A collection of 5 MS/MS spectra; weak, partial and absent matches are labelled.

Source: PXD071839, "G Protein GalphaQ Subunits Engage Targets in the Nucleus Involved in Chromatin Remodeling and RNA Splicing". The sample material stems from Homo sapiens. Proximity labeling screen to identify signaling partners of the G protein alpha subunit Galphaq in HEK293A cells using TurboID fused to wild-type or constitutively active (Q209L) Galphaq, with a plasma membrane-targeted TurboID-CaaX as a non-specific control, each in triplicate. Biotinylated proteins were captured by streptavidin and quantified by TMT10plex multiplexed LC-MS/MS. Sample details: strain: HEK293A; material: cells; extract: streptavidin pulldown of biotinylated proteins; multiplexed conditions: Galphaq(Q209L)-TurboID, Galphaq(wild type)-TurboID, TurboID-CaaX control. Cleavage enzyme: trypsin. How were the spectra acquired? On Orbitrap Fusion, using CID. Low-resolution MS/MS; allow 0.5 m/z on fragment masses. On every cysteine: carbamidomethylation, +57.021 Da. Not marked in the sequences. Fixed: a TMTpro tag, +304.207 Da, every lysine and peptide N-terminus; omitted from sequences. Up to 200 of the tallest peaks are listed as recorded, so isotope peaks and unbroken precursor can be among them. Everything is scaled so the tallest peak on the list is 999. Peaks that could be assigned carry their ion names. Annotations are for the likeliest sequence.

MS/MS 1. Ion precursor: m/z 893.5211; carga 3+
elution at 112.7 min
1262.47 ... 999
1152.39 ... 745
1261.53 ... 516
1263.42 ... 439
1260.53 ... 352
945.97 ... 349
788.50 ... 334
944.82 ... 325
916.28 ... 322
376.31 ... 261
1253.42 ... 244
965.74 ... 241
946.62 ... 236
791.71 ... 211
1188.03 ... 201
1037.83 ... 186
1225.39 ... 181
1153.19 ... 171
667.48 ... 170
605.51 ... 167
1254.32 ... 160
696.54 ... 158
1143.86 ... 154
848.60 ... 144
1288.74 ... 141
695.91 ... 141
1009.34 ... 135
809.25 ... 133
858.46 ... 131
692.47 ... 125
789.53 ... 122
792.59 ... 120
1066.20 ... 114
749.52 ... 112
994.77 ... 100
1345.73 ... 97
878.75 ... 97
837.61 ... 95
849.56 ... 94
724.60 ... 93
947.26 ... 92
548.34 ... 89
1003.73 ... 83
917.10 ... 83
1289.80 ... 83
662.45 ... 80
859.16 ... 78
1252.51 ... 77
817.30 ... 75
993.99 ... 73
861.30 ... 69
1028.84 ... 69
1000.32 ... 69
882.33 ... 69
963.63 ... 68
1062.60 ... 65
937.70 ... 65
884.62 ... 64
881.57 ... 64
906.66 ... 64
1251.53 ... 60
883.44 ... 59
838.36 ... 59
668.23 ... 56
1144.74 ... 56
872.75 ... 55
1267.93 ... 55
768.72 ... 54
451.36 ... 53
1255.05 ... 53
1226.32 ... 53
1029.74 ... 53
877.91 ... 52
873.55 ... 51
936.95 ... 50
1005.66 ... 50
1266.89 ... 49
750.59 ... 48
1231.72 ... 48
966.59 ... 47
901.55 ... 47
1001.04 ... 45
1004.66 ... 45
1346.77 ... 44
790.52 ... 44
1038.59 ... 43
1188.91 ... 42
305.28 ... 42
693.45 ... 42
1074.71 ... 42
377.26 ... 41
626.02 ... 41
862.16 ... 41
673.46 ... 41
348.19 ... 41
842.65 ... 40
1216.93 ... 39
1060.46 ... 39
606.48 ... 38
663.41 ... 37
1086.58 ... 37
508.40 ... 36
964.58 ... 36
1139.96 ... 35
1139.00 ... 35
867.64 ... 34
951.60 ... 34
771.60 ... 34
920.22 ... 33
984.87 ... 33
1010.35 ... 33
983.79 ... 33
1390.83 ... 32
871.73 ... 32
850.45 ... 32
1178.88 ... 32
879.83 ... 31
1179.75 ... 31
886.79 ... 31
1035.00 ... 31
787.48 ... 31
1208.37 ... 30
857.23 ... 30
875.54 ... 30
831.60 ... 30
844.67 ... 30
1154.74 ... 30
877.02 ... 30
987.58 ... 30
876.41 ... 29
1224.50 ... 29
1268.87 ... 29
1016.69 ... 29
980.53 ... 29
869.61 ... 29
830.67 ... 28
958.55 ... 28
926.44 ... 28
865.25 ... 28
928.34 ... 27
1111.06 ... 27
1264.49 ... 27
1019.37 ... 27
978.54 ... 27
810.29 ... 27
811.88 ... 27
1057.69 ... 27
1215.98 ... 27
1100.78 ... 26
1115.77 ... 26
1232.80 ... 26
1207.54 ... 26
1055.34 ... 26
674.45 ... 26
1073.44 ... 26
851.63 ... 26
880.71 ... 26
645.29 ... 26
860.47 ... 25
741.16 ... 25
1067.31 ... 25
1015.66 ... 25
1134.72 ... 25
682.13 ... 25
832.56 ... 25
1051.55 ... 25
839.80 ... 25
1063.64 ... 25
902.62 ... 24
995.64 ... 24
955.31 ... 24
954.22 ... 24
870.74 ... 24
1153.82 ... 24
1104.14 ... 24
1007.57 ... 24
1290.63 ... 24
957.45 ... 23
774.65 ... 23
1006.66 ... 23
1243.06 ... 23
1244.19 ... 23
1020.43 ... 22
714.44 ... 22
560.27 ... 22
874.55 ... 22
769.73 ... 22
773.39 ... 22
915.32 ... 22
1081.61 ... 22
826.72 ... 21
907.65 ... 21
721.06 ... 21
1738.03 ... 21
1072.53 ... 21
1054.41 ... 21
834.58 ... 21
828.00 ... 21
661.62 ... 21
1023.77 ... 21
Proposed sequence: unknown
Precursor neutral mass: 2677.541 Da

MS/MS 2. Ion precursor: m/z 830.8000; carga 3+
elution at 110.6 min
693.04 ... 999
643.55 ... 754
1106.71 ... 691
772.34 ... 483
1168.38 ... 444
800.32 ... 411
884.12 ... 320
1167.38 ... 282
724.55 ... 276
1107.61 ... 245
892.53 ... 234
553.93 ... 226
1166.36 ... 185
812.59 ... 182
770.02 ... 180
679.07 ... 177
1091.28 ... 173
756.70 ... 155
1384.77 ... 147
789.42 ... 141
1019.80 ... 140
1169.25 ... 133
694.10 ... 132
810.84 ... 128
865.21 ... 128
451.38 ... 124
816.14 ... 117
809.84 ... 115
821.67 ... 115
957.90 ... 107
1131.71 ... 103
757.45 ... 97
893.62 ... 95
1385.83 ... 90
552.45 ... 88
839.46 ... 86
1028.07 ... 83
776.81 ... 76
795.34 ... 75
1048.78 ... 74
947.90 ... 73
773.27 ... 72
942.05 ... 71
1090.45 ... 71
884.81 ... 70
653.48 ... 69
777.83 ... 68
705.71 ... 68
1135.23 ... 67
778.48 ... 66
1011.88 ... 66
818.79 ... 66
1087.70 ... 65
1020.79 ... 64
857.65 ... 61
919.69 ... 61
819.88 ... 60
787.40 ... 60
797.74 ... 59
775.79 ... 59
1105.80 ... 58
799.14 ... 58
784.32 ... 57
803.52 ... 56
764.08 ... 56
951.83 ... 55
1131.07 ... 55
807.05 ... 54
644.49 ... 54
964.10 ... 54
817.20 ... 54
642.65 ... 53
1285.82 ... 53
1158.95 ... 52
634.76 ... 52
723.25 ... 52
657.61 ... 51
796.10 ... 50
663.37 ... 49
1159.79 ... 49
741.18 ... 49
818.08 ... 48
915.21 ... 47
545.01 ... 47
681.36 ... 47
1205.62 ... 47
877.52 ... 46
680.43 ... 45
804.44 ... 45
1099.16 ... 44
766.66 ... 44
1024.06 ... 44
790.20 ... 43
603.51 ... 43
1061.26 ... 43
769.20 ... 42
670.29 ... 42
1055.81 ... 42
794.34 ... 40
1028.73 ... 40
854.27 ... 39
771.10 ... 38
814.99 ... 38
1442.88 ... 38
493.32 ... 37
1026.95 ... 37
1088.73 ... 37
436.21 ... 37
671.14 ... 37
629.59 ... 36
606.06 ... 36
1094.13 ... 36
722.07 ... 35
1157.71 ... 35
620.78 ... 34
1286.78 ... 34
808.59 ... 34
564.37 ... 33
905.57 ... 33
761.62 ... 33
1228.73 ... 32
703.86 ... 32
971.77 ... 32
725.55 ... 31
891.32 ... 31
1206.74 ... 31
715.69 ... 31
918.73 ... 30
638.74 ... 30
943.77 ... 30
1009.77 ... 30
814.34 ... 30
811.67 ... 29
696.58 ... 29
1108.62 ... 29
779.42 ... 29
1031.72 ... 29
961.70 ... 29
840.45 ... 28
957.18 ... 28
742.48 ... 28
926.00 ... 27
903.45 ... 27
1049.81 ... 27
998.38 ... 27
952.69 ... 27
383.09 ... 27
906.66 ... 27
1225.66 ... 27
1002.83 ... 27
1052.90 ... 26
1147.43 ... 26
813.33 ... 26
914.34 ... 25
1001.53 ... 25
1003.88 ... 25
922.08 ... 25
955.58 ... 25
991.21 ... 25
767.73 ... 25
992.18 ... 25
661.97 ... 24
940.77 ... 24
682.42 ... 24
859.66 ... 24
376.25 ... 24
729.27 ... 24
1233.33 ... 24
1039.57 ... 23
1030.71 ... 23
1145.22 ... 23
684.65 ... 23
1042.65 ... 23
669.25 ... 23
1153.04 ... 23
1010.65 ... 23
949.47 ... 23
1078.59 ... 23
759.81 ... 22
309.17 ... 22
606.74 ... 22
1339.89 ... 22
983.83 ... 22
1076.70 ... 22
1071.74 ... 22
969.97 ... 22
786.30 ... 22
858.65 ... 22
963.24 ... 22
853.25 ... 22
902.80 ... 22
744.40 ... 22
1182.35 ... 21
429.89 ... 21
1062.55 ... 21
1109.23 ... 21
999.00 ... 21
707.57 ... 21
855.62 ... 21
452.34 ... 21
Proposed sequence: none found
Precursor neutral mass: 2489.378 Da

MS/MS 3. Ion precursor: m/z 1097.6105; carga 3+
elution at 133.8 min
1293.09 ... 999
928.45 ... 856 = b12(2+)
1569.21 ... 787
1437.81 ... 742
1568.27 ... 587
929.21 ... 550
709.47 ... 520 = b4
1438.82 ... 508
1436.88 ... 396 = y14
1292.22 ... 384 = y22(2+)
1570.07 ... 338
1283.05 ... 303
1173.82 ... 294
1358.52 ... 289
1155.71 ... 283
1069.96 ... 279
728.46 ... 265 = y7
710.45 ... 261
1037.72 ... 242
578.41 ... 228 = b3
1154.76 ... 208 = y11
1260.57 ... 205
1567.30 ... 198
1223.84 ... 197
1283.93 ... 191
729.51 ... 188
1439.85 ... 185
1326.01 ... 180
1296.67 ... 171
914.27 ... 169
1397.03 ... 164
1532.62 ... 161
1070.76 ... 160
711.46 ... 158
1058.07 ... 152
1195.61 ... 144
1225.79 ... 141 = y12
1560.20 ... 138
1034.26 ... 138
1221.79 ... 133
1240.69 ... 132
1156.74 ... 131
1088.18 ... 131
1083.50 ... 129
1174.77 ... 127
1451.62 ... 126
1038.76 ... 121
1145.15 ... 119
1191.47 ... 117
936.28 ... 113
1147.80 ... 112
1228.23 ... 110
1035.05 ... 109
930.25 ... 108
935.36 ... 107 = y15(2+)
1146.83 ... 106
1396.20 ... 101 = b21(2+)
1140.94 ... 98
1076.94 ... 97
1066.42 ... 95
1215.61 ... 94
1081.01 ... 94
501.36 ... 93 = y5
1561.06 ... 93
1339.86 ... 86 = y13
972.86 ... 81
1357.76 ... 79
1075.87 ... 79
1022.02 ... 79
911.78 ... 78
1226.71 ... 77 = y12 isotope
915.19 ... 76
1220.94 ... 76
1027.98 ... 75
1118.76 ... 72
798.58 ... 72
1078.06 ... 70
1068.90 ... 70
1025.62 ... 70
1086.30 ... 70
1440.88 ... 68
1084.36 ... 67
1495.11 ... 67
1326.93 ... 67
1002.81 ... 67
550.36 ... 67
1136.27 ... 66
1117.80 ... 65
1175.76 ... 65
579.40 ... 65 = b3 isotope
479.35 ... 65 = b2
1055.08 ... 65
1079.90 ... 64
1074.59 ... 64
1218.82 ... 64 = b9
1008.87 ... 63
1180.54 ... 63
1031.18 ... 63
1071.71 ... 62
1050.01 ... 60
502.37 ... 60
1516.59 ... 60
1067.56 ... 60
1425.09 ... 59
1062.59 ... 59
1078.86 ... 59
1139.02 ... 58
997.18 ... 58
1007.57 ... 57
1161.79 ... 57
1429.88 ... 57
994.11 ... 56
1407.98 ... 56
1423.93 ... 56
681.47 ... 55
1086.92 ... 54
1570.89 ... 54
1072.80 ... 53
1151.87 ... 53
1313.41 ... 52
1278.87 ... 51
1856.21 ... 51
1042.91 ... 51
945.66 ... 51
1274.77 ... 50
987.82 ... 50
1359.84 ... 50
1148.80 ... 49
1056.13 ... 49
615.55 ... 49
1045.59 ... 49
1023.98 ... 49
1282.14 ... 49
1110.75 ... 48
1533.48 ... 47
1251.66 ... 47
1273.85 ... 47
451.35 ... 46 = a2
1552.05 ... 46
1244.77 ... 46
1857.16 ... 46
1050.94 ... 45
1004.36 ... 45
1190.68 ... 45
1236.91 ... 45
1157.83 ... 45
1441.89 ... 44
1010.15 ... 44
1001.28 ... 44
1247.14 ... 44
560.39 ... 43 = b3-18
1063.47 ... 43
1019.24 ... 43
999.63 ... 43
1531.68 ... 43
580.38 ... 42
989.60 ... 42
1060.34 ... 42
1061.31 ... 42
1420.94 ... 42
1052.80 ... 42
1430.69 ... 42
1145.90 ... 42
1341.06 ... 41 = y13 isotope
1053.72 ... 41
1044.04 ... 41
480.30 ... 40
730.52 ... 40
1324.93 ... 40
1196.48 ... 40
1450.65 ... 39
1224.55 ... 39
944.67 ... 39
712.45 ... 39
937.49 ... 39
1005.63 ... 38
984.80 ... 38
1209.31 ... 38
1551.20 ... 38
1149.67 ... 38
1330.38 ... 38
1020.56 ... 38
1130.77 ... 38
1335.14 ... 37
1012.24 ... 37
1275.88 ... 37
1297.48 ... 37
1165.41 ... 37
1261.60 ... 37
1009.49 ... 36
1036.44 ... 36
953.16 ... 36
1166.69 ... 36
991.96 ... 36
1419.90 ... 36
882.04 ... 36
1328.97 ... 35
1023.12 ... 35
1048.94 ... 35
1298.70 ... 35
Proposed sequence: SSVMPPTITGFKPNAPLTDLNPAASR
Est. probability: 95%
Calculated monoisotopic mass: 3289.7990 Da
Intensity explained: 17%
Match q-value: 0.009
Precursor neutral mass: 3289.810 Da
Residues the ladder does not order: S1-S2, P5-T9, G10-F11, P16-D19, L20-N21, P22-R26

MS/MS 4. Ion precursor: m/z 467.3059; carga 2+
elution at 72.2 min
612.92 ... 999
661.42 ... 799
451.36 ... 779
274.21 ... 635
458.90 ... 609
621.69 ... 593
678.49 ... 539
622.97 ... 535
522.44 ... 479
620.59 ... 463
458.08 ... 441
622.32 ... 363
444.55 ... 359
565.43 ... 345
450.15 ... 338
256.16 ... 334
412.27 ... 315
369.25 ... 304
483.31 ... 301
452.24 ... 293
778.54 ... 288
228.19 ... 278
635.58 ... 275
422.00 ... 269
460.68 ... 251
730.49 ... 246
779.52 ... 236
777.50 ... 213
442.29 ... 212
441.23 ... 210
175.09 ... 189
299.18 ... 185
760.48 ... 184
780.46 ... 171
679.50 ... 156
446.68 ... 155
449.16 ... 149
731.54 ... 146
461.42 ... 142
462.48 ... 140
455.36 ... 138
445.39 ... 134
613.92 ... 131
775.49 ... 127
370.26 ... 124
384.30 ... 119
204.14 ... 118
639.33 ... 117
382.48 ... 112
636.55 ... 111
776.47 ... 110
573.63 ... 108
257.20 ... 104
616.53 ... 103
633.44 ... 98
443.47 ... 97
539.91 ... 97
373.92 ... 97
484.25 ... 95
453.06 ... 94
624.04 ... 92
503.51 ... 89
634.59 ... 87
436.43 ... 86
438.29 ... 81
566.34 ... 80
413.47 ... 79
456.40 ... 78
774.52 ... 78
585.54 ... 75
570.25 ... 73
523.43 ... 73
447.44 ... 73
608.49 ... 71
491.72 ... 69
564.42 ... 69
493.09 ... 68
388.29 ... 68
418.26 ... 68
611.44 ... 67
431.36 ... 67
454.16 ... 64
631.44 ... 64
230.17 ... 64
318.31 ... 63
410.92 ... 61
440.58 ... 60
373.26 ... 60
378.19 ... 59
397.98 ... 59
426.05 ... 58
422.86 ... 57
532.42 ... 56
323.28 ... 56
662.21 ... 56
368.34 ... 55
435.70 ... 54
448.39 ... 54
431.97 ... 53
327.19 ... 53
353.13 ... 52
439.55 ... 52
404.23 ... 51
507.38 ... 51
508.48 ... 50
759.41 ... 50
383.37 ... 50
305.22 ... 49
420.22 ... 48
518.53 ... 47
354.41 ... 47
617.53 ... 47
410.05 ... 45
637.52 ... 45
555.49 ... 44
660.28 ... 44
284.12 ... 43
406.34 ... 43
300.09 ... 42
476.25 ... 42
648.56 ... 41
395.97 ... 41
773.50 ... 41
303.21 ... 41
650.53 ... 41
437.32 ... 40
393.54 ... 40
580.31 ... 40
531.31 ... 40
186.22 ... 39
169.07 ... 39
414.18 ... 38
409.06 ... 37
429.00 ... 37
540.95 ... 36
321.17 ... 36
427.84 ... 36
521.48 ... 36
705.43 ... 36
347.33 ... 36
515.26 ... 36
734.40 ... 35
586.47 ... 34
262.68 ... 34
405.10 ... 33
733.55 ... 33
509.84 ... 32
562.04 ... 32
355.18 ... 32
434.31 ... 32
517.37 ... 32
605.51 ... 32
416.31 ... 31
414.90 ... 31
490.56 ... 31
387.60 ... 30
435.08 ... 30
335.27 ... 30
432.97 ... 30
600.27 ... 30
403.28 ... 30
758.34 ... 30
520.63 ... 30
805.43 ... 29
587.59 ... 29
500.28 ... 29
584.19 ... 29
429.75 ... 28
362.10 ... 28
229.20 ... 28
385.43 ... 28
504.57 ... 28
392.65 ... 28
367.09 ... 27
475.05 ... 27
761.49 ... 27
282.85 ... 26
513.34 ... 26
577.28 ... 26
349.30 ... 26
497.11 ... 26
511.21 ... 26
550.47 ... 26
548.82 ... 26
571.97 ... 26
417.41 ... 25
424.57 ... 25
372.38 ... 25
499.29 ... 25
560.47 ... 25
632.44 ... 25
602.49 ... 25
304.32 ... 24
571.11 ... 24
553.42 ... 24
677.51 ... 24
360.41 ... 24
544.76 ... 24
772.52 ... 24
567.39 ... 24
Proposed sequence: unknown
Precursor neutral mass: 932.597 Da

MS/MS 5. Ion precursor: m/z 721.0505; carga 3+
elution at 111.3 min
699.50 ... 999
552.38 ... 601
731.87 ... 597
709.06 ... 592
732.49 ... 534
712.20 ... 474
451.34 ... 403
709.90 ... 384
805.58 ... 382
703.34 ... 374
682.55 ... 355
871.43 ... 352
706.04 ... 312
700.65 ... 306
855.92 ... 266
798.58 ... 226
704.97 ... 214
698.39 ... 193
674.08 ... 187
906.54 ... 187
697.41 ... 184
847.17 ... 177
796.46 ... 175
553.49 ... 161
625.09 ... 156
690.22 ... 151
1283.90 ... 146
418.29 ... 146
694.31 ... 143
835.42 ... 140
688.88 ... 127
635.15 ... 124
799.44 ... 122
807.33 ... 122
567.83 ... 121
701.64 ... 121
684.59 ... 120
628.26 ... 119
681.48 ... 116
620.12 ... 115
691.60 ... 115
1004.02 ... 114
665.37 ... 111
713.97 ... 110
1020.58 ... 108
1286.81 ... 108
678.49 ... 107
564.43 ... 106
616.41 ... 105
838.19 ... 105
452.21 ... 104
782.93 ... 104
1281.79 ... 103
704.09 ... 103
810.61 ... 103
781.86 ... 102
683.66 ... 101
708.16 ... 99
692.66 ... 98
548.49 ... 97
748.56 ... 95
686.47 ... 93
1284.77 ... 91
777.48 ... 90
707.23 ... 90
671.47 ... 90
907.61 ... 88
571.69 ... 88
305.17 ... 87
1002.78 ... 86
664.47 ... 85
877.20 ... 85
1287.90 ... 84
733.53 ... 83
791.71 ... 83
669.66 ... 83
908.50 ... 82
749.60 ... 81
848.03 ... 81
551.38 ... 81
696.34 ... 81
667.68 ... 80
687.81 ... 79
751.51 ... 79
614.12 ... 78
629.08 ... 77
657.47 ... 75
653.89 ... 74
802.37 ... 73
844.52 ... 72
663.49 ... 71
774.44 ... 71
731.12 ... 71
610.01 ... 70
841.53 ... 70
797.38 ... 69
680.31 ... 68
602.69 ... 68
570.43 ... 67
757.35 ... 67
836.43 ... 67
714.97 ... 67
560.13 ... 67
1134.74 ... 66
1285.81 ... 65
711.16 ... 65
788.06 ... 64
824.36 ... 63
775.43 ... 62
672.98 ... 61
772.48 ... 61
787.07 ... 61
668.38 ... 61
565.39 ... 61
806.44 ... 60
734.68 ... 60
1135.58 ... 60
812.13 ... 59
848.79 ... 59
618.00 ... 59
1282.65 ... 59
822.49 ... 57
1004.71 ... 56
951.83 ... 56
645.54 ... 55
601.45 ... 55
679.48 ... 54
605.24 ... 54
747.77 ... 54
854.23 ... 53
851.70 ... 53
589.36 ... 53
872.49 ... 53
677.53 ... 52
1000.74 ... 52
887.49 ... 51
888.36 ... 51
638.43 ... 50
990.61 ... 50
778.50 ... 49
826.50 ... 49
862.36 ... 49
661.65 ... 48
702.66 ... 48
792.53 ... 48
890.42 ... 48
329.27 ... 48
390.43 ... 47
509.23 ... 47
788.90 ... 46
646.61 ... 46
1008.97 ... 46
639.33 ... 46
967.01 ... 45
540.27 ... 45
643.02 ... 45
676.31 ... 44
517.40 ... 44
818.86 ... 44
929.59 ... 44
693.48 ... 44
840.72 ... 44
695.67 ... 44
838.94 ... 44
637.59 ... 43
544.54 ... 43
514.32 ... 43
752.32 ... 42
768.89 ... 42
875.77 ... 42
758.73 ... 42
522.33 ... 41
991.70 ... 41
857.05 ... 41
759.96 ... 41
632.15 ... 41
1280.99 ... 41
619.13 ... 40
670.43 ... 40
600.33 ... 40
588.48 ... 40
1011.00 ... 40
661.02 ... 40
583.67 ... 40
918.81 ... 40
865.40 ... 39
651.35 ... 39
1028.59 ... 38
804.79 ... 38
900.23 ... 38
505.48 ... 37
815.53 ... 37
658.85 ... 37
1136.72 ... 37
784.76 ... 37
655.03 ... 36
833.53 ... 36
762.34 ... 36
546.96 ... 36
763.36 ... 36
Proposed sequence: no reliable match
Precursor neutral mass: 2160.130 Da